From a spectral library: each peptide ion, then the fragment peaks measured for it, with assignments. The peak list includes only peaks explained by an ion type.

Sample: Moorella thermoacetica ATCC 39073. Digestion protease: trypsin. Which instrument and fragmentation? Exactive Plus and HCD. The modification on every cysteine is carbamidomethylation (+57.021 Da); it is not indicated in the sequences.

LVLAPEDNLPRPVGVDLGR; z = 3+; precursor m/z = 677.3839
157.133/6% [int(LA-CO)]
175.119/16% [y1]
185.129/5% [int(LA)]
185.164/52% [a2]
199.107/4% [int(PE-CO)]
213.159/52% [b2]
227.102/4% [int(PE)]
284.196/6% [int(VLA)]
326.243/18% [b3]
342.128/6% [int(PED)]
345.223/35% [y3]
397.280/4% [b4]
533.310/7% [y10(2+)]
646.874/29% [y12(2+)]
704.387/17% [y13(2+)]
768.909/9% [y14(2+)]
808.926/5% [y15-NH3(2+)]
812.464/4% [y8]
817.433/100% [y15(2+)]
852.952/33% [y16(2+)]
909.495/56% [y17(2+)]
1048.591/5% [y10-NH3]
Estimated confidence: secure, 99%

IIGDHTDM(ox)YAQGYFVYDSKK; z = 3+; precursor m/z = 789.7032
199.180/100% [a2]
216.133/20% [int(SK)]
227.175/31% [b2]
275.208/15% [y2]
362.239/86% [y3]
368.159/15% [int(GYF)]
477.267/61% [y4]
640.330/82% [y5]
739.399/50% [y6]
752.353/18% [b7]
886.466/71% [y7]
899.390/52% [b8]
1049.529/20% [y8]
1062.456/38% [b9]
1069.500/14% [b10-CH4SO]
1106.552/82% [y9]
1133.496/34% [b10]
1217.583/35% [y10-NH3]
1234.612/20% [y10]
Estimated confidence: secure, 99%

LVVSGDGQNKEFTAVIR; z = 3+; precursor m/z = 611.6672
175.119/29% [y1]
185.165/100% [a2]
187.108/7% [int(VS)]
213.160/51% [b2]
288.203/8% [y2]
458.309/8% [y4]
559.357/13% [y5]
631.847/27% [y11(2+)]
706.425/24% [y6]
717.871/23% [y13(2+)]
752.379/7% [y14-H2O(2+)]
752.875/11% [y14-NH3(2+)]
761.386/64% [y14(2+)]
801.917/7% [y15-H2O(2+)]
802.411/13% [y15-NH3(2+)]
810.920/73% [y15(2+)]
835.468/32% [y7]
860.456/7% [y16(2+)]
1077.605/18% [y9]
Estimated confidence: secure, 99%

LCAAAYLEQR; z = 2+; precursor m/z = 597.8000
84.045/6% [E-H2O immonium]
86.097/77% [L/I immonium]
102.055/4% [E immonium]
133.043/12% [C(cam) immonium]
136.076/14% [Y immonium]
175.119/19% [y1]
204.080/12% [int(CA-CO)]
232.075/14% [int(CA)]
246.127/17% [a2]
274.122/41% [b2]
286.150/6% [y2-NH3]
303.112/22% [int(CAA)]
303.177/26% [y2]
345.158/22% [b3]
374.149/8% [int(CAAA)]
416.193/4% [b4]
432.219/7% [y3]
545.303/16% [y4]
708.366/35% [y5]
779.403/45% [y6]
850.439/56% [y7]
921.477/100% [y8]
1081.509/9% [y9]
Estimated confidence: secure, 99%

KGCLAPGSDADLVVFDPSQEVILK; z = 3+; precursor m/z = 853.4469
260.195/9% [y2]
357.138/8% [int(PGSD)]
362.169/14% [int(VFD)]
373.280/10% [y3]
442.191/16% [int(PSQE)]
457.270/21% [y8(2+)]
459.235/10% [b4]
472.347/9% [y4]
530.274/69% [b5]
536.737/18% [b11(2+)]
541.260/20% [int(PSQEV)]
543.203/34% [int(PGSDAD)]
593.280/22% [b12(2+)]
629.335/9% [y11-NH3(2+)]
654.343/14% [int(PSQEVI)]
816.484/8% [y7]
886.404/10% [b9]
913.533/94% [y8]
1028.559/39% [y9]
1072.468/100% [b11]
1175.626/56% [y10]
1185.553/62% [b12]
1274.695/36% [y11]
1284.621/32% [b13]
1383.691/8% [b14]
Estimated confidence: secure, 99%